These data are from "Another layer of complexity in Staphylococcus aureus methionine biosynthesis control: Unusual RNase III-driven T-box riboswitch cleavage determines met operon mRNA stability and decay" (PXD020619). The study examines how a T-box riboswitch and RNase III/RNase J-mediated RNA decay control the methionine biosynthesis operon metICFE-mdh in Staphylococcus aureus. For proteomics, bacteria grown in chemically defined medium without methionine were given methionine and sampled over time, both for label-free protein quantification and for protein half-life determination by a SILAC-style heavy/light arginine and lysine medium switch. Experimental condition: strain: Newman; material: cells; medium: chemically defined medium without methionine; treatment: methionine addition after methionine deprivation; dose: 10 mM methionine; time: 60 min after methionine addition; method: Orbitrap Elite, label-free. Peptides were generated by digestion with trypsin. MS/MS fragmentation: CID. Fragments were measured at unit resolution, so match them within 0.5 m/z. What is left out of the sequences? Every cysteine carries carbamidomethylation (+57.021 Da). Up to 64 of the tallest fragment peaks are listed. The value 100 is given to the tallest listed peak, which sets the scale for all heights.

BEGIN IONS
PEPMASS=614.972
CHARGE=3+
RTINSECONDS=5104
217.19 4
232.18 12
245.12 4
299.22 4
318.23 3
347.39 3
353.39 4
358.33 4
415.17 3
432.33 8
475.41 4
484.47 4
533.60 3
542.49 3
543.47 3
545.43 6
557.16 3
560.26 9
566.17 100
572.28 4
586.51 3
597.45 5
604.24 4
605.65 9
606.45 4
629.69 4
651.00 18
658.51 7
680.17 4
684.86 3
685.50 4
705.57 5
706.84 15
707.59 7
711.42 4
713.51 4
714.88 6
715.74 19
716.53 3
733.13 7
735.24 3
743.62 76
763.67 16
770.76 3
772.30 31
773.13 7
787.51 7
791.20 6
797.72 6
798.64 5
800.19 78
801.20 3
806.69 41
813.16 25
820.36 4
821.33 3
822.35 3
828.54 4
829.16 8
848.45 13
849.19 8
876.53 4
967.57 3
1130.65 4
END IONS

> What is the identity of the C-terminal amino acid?
R, that is, arginine.

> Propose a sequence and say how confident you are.
FPLGQAVYFDTEKDGR 0.99

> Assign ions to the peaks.
mz,ion
232.18,y2
604.24,y5
820.36,y7
967.57,y8
484.47,y8++
1130.65,y9
651.00,y11++
714.88,y12++
743.62,y13++
800.19,y14++
848.45,y15++
245.12,b2
358.33,b3
415.17,b4
713.51,b7
876.53,b8
684.86,b12++
806.69,b14++
217.19,a2
566.17,y9++ or y15+++